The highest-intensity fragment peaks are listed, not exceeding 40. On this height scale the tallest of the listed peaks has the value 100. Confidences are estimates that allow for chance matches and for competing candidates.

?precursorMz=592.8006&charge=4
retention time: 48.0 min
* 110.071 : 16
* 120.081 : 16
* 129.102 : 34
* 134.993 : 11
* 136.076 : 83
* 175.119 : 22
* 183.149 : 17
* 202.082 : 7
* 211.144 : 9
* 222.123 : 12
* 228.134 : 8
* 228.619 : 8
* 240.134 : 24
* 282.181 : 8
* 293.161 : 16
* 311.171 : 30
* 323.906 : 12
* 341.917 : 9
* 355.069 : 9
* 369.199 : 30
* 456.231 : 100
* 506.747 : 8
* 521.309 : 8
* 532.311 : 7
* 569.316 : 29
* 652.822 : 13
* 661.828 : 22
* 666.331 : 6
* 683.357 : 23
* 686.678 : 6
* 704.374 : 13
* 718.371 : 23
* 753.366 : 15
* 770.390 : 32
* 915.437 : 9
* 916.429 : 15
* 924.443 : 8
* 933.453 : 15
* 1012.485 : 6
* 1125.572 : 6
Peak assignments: 175.119 -> y1 +R; 369.199 -> y3 +GH; 456.231 -> y4 +S; 228.619 -> y4++; 569.316 -> y5 +L; 683.357 -> y6 +N; 770.390 -> y7 +S; 933.453 -> y8 +Y; 924.443 -> y17++; 686.678 -> y19+++ +PL; 240.134 -> b2 +(-17.03)-QK; 311.171 -> b3 +A; 521.309 -> b5 +PL; 661.828 -> b13++; 718.371 -> b14++ +L; 666.331 -> y6-NH3; 753.366 -> y7-NH3; 915.437 -> y8-H2O; 916.429 -> y8-NH3; 222.123 -> b2-H2O; 293.161 -> b3-H2O; 652.822 -> b13-H2O++; 183.149 -> internal PL-CO; 202.082 -> internal SN; 211.144 -> internal PL; 228.134 -> internal NL; 282.181 -> internal APL; 110.071 -> imm H; 120.081 -> imm F; 136.076 -> imm Y
Leading candidate: (-17.03)-QKAPLASFNHSSALYSNLSGHR
How sure: 0.99
Mods: cyclisation to pyroglutamate on the N-terminus | Chemical formula: C104H158N32O32 | Calculated monoisotopic mass: 2367.1720 Da | Error: +0.5 ppm | Share of listed intensity explained: 85% | Cleavages seen: 11 of 21 | Source protein: Synemin (SYNM, O15061) | Residues: 361-382 | Taxon: Homo sapiens | Observed mass: 2367.173 Da | Stretches of unproven order: Q1-K2, P4-L5, A6-A13, G20-H21

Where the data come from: The specimen is from Homo sapiens. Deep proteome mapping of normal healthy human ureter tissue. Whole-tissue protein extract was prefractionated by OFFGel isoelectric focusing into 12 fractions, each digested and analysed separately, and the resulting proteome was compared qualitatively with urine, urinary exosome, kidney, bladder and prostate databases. Sample conditions: run type: fraction series; material: ureter tissue; clinical group: healthy; extract: whole tissue protein extract, OFFGel isoelectric focusing prefractionation, tryptic digest; method: Q Exactive, 120 min reversed-phase gradient, DDA; fraction: OFFGel fraction 4. Peptides were produced with trypsin as the protease. Precursors were fragmented using HCD.